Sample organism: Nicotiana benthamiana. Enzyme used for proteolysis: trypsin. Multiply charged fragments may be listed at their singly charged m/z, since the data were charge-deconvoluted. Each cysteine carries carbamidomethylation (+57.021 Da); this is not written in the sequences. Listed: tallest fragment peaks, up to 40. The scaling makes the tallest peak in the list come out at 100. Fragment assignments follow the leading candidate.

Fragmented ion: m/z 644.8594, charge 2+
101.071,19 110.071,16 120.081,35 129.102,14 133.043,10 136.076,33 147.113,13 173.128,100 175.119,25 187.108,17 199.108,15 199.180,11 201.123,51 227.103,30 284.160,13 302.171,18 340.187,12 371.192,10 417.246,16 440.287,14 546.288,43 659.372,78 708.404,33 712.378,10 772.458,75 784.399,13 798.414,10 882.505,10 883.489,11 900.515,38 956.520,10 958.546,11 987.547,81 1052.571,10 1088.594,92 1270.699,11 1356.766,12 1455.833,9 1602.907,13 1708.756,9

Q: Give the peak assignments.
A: y1 = 175.119, y3 = 417.246, y4 = 546.288, y5 = 659.372, y6 = 772.458, y7 = 900.515, y8 = 987.547, y9 = 1088.594, b2 = 201.123, b3 = 302.171, y7-H2O = 882.505, y7-NH3 = 883.489, b3-H2O = 284.160, b4-H2O = 371.192, a2 = 173.128, immonium Q = 101.071

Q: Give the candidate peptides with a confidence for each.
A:
1) SLTSQLIELER (0.99)